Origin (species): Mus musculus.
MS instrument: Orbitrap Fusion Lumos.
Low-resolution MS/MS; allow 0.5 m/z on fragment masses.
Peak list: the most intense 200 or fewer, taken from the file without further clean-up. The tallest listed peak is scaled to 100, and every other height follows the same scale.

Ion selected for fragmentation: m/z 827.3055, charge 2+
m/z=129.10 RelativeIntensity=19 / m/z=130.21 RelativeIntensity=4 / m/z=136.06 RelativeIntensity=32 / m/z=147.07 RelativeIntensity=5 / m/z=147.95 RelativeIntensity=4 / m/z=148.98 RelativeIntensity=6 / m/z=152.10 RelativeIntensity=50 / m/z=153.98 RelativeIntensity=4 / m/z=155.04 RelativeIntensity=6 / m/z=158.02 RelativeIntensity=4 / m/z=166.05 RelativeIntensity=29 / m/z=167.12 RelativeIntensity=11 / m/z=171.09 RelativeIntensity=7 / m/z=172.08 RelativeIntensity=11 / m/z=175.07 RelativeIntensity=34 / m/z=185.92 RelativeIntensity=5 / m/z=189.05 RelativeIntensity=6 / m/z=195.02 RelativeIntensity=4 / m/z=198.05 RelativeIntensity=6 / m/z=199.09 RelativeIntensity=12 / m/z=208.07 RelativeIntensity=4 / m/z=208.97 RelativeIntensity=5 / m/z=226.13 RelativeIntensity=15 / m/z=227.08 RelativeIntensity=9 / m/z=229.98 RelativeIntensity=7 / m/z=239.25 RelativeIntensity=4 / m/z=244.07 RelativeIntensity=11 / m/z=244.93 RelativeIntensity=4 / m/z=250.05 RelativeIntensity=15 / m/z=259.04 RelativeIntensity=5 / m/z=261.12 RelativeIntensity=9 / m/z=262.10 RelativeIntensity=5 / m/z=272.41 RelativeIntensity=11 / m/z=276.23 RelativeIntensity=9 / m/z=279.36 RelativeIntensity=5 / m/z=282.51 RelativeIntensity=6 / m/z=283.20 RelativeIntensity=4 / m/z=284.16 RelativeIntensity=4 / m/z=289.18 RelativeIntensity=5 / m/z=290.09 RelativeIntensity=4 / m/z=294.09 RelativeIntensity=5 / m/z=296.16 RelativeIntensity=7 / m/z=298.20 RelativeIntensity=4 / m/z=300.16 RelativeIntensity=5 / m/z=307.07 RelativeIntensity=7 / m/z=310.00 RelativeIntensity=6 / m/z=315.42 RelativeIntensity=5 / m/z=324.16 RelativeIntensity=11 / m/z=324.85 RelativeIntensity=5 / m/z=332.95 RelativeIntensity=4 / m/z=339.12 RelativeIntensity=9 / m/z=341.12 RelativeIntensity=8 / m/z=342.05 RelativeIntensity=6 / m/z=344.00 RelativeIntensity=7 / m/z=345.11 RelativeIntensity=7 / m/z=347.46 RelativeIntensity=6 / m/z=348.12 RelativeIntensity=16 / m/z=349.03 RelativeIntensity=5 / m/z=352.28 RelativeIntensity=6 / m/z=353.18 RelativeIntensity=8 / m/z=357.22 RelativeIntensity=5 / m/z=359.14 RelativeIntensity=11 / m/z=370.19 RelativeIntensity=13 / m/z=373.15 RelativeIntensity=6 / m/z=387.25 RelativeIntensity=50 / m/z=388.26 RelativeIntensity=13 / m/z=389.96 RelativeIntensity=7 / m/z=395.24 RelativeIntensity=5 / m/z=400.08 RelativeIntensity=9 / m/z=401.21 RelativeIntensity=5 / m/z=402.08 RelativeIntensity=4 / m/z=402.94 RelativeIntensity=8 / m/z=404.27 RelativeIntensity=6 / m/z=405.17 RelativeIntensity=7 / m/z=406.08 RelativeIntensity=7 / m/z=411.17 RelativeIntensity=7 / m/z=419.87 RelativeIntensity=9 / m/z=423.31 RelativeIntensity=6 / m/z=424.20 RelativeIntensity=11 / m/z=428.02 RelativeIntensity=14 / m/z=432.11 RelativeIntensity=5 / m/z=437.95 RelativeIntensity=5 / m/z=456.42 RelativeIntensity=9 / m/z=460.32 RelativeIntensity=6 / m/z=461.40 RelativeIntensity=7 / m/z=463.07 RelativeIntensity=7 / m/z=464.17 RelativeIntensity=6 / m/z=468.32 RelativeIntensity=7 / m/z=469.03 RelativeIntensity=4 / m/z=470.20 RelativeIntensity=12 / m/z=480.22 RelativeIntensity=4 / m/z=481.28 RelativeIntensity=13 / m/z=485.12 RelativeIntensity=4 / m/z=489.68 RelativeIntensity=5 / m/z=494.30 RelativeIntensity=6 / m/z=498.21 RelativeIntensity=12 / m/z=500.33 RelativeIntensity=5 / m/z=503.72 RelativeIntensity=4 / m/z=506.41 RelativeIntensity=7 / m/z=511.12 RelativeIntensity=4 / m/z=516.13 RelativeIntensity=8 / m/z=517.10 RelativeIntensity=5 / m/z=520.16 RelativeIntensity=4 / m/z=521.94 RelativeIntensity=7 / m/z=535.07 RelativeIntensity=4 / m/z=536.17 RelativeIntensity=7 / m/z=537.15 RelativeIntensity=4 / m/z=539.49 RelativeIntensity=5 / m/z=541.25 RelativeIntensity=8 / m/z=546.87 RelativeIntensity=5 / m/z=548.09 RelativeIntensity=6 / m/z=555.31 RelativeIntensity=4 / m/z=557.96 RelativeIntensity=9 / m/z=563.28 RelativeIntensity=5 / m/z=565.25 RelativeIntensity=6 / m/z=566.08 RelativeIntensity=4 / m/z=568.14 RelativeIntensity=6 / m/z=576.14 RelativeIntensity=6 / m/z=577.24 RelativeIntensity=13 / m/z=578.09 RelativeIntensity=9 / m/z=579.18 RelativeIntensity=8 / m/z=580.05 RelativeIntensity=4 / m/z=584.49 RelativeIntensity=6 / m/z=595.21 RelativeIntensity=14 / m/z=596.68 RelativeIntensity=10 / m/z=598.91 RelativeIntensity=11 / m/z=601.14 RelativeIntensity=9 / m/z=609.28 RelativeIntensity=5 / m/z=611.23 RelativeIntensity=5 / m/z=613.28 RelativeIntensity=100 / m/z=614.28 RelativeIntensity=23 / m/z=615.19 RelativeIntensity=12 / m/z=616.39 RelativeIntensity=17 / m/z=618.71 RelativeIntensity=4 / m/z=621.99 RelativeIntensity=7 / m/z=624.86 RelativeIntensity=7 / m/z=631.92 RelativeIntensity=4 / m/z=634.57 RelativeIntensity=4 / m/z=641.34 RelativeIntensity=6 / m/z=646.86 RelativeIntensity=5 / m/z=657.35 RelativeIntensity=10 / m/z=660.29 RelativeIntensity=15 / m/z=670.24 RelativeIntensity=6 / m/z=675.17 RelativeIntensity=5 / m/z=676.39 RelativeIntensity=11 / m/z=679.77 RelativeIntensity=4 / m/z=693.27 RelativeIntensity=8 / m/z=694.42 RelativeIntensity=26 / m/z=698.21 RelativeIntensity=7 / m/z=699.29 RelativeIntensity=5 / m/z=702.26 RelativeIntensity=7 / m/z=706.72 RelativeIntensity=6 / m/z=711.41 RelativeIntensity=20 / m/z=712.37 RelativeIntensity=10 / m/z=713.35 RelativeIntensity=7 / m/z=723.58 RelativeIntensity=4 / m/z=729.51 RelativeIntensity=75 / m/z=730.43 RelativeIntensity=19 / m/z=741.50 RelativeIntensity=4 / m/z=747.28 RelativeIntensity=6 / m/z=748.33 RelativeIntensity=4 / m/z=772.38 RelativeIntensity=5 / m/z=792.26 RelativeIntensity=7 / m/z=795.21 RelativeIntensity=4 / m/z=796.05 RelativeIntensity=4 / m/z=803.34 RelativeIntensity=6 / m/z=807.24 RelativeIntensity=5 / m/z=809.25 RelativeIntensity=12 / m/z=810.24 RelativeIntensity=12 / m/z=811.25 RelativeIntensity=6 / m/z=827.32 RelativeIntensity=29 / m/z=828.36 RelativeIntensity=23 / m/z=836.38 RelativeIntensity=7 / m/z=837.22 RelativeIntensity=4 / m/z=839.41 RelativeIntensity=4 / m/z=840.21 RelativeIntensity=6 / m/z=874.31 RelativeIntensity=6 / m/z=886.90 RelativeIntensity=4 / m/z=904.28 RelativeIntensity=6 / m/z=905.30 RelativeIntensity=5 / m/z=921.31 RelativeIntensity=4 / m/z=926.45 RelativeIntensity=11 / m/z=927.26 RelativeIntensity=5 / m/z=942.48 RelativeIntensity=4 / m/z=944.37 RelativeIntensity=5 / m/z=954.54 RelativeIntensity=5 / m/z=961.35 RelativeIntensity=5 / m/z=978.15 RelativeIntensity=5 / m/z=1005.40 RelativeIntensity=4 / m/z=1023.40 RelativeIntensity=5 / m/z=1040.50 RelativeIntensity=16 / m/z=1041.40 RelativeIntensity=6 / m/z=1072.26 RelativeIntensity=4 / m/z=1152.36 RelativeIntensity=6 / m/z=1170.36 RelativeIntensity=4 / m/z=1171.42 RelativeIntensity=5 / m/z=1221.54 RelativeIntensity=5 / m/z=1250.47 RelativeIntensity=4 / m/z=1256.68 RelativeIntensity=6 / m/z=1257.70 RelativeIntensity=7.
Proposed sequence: GNQS(ph)ENSEDPEPDR
Reliability: moderate
Other possibilities: GNQSENS(ph)EDPEPDR, very weak
These differ only in where the modification sits.
Species: Mus musculus
Measured neutral mass: 1652.596 Da
Ion assignments (first sequence): 155.04 b2-NH3, 172.08 b2, 175.07 y1, 300.16 b3, 370.19 y3-NH3, 387.25 y3, 388.26 y3 13C, 498.21 b5-H3PO4 or y4-H2O, 516.13 y4, 595.21 y5-H2O, 613.28 y5, 614.28 y5 13C, 693.27 b6-NH3, 926.45 b8 or y8-H2O, 944.37 y8, 1040.50 b10-H3PO4 or y9-H2O